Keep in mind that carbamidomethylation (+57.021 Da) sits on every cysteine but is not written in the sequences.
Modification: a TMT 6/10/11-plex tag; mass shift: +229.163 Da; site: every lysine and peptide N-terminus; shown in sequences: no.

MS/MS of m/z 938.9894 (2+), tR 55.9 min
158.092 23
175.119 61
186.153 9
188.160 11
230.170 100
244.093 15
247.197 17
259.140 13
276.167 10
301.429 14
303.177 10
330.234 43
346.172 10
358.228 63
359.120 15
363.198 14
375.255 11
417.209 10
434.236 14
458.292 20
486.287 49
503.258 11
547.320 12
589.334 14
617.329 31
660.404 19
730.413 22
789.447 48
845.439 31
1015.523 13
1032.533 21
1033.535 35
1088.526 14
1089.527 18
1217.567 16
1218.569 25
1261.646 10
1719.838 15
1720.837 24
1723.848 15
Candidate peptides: {"QQMLDQDELLASTR": "high, 99%"}
Chemical formula: C75[13C]4H134N21[15N]O28S | Calculated monoisotopic mass: 1875.9563 Da | Matched intensity: 76% | Backbone bonds with an ion: 12 of 13 | Stretches of unproven order: Q6-D7
Annotated peaks:
mz,ion
230.170,cleaved tag
358.228,b1
175.119,y1
486.287,b2
789.447,y7
330.234,a1
617.329,b3
845.439,b5
158.092,y1-NH3
730.413,b4
1032.533,y9
458.292,a2
660.404,y6
1089.527,b7 13C
1217.567,b8
359.120,int DQD
244.093,int DQ
363.198,y3
589.334,a3
434.236,y4
1088.526,b7
259.140,y2-NH3
547.320,y5
276.167,y2
346.172,y3-NH3
417.209,y4-NH3

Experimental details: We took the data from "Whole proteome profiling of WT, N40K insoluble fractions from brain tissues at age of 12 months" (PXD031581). Organism(s): Mus musculus. Sample conditions: run type: fraction series; material: hippocampus; time: 12 months of age; extract: RIPA-insoluble fraction (8 M urea, 2% SDS); tmt mix: wild type and N40K transgenic; fraction: 33. Cleavage enzyme: trypsin. The mass spectrometer used was Q Exactive HF, with HCD as the fragmentation method.